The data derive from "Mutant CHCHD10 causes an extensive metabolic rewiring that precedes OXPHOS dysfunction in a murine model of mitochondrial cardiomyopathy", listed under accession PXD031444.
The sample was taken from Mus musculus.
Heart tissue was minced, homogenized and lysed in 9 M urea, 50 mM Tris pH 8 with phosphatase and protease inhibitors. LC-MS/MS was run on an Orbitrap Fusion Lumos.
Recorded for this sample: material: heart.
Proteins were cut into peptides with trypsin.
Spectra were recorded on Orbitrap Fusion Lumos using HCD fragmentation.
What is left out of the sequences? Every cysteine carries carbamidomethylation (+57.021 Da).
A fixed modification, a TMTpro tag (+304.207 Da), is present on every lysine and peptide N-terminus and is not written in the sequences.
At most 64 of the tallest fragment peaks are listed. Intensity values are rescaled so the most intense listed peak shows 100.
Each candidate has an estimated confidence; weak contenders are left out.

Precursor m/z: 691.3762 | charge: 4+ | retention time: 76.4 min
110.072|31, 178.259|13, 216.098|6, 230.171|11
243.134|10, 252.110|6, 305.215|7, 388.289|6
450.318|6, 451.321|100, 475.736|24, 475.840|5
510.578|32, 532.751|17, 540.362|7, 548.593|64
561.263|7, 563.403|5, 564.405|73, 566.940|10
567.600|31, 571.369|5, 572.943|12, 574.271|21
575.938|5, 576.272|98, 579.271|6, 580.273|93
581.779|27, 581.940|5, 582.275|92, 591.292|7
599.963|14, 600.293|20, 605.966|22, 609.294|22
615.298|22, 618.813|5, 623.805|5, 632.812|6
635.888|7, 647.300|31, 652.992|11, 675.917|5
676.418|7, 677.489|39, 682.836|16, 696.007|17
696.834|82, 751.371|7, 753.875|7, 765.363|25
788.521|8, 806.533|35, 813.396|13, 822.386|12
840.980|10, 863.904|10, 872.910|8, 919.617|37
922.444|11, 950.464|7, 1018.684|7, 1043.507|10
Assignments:
110.07 → immonium H
216.10 → int NT
243.13 → int LE
252.11 → int HN
305.22 → whole tag
451.32 → y1
475.74 → b5^2
510.58 → b10^3
548.59 → b11^3
564.41 → y2
580.27 → b2
581.78 → b7^2
582.28 → b12^3
615.30 → b13^3
647.30 → b8^2
652.99 → b14^3
677.49 → y3
696.01 → b15^3
696.83 → b9^2
765.36 → b10^2
788.52 → y4-H2O
806.53 → y4
822.39 → b11^2
863.90 → b12-H2O^2
872.91 → b12^2
919.62 → y5
922.44 → b13^2
950.46 → b5
1018.68 → y6
1043.51 → b15^2
First choice: CDVRDPDMVHNTVLELIK [99%]
Error: +0.2 ppm
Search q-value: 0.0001
Taxon: Mus musculus